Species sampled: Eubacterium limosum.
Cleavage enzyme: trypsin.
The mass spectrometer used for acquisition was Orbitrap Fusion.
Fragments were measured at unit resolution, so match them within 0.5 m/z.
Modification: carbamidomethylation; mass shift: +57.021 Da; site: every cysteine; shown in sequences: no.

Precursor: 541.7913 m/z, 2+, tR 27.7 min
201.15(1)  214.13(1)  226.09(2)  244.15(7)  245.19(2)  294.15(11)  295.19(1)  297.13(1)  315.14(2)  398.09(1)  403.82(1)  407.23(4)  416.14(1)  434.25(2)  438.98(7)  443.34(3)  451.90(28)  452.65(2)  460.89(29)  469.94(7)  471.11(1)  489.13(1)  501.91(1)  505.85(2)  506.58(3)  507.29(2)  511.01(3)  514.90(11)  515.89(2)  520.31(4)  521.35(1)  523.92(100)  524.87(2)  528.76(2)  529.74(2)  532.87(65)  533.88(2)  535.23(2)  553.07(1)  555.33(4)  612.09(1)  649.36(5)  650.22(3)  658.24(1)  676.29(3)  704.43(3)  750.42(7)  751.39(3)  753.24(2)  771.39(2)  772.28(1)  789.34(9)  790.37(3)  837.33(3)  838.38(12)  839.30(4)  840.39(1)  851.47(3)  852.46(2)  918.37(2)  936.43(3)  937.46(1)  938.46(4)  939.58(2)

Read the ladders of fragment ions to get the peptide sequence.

At charge 2+, a precursor m/z of 541.7913 gives a neutral mass of 1081.568 Da.

y series read C-terminus first; origin at water plus a proton (19.018):
y2 294.15: +275.13 = a mass that would fit C(+57.02) + D, or F + K/Q, or K/Q + M(+15.99)
y3 407.23: +113.08 = L/I
y4 520.31: +113.08 = L/I
y5 649.36: +129.05 = E
y6 750.42: +101.06 = T
y7 851.47: +101.05 = T
y8 938.46: +86.99 = S
Step from the last y ion to MH+: 144.12 = a mass that would fit G + S

b series, N-terminal end first, starting from the mass of a proton (1.007):
b ion 676.29: +675.28 = an unread stretch
b ion 789.34: +113.05 = L/I
b ion 936.43: +147.09 = F
What is left from the last b ion to MH+ less water: 128.13 = K/Q

Sequence with mass gaps: (144.12 Da)STTELLF(K/Q). L is written for L/I.

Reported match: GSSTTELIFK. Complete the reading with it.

144.12 Da is GS, whose residues add up to 144.053.
Whole peptide: calculated 1081.566 Da, measured 1081.568.

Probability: 0.99
Fragment assignments: y2 +FK 294.15 | y3 +I 407.23 | y4 +L 520.31 | y5 +E 649.36 | y6 +T 750.42 | y7 +T 851.47 | y8 +S 938.46 | b7 676.29 | b8 +I 789.34 | b9 +F 936.43 | y8-H2O++ 460.89 | b4-H2O 315.14 | p-H2O++ 532.87 | y4 isotope 521.35 | y5 isotope 650.22 | y6 isotope 751.39 | b8 isotope 790.37 | b9 isotope 937.46 | y8 isotope 939.58